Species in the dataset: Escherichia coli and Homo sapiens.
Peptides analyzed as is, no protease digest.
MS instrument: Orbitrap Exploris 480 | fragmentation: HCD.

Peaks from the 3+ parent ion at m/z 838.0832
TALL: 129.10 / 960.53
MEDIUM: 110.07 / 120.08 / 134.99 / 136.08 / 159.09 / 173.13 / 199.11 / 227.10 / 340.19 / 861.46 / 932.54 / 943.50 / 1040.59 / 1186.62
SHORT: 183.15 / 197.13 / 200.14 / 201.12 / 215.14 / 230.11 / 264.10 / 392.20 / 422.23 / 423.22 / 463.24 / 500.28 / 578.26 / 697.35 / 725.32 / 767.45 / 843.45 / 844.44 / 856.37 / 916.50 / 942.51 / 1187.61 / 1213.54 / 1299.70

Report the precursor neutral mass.
2511.228 Da; that is (m/z − 1.00728) times 3.

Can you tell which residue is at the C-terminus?
Methionine (M)

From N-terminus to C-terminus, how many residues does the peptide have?
It has 21 residues.

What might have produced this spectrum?
QQYRALTVPELTQQMFDAKNM (prob. 0.99)

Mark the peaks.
{"immonium F": 120.08, "immonium Y": 136.08, "internal-TV-CO": 173.13, "internal-VP": 197.13, "internal-PE-CO": 199.11, "internal-AK": 200.14, "internal-TV": 201.12, "internal-LT": 215.14, "internal-PE": 227.10, "internal-TQ": 230.11, "y2": 264.10, "internal-PEL": 340.19, "y3": 392.20, "b7-H2O++": 422.23, "y4": 463.24, "y5": 578.26, "internal-PELTQQ": 697.35, "y6": 725.32, "b7-H2O": 843.45, "b7-NH3": 844.44, "y7": 856.37, "b7": 861.46, "a8": 932.54, "b8-H2O": 942.51, "b8-NH3": 943.50, "b8": 960.53, "b10": 1186.62, "y10": 1213.54, "b11": 1299.70}

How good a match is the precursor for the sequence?
Computed m/z 838.0823, giving +1.1 ppm error.

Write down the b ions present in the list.
b7, b8, b10 and b11.

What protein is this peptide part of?
Tubulin beta-3 chain (TUBB3, Q13509, Homo sapiens), residues 279 to 299; it is shared, with other genes numbering 2.

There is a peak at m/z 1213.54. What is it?
The ion at m/z 1213.54 is y10, corresponding to the last 10 residues (TQQMFDAKNM), charge 1+.